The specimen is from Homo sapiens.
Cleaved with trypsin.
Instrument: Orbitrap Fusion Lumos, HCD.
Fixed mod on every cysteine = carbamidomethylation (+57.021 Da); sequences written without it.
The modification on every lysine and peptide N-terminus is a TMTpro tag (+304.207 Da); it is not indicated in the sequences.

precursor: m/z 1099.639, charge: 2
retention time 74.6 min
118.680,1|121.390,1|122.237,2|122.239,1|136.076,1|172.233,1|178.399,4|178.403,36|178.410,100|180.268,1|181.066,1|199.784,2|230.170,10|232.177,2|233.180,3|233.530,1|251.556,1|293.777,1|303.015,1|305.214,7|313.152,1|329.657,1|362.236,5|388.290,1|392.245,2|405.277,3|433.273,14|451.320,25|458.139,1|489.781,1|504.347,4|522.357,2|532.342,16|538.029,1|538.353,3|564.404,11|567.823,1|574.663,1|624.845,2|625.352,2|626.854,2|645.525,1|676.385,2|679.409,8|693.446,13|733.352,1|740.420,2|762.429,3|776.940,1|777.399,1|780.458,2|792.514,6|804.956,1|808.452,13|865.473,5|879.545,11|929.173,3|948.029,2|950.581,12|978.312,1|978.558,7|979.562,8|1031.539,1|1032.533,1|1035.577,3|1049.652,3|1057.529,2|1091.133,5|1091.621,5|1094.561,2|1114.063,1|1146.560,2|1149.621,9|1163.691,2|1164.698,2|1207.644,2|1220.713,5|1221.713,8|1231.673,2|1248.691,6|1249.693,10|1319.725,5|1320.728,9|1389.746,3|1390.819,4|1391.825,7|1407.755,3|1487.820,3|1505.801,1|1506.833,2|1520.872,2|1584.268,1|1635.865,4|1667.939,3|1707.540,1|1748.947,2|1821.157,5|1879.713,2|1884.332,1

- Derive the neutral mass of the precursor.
  2197.263 Da = 2 × (m/z − 1.00728).

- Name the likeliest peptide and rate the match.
  GAVFEGLGNVASVELK
Probability: 0.99

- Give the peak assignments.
  whole tag (305.214); b1 (362.236); a2 (405.277); b2 (433.273); y1 (451.320); a3 (504.347); b3 (532.342); y2 (564.404); b4 (679.409); y3 (693.446); a5 (780.458); y4 (792.514); b5 (808.452); b6 (865.473); y5 (879.545); y6 (950.581); b7 (978.558); b7 13C (979.562); b8 (1035.577); y7 (1049.652); prec-NH3^2 (1091.133); b9 (1149.621); y8 (1163.691); y9 (1220.713); b10-NH3 (1231.673); b10 (1248.691); b11 (1319.725); y11 (1390.819); y11 13C (1391.825); b13-H2O (1487.820)

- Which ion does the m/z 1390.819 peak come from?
  Identity of m/z 1390.819: y11 - the last 11 residues (GLGNVASVELK), charge 1+.

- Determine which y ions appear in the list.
  y1, y2, y3, y4, y5, y6, y7, y8, y9 and y11.

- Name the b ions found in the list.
  b1, b2, b3, b4, b5, b6, b7, b8, b9, b10 and b11.

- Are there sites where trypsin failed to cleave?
  None present.